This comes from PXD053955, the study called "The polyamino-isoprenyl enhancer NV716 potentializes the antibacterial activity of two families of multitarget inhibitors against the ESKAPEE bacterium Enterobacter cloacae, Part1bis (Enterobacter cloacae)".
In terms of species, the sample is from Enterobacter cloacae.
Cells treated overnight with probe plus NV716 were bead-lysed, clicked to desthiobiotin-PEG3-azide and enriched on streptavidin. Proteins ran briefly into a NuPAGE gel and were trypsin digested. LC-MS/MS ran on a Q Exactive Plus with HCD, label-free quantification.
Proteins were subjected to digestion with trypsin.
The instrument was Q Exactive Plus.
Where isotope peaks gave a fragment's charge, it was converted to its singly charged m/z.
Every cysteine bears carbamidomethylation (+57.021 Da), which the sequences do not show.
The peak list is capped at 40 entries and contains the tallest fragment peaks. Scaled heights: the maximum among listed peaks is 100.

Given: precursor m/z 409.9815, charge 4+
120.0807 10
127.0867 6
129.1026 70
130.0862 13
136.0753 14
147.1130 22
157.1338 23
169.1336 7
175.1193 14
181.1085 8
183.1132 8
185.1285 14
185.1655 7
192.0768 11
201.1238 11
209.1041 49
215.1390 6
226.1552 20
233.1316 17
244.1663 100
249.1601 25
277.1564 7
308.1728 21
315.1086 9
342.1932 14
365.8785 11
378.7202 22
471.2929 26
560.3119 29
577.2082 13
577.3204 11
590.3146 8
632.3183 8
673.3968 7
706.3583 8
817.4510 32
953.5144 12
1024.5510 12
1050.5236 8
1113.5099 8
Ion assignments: 147.11 y1 +K | 244.17 y2 +P | 471.29 y5 +GGL | 209.10 b2 +AH | 308.17 b3 +V | 953.51 b8 | 129.10 y1-H2O | 130.09 y1-NH3 | 226.16 y2-H2O | 1050.52 b9-NH3 | 632.32 b12-NH3^2 | 181.11 a2
Peptide matches:
1) AHVIK[Carbamyl]SHHNVGGLPK: 35%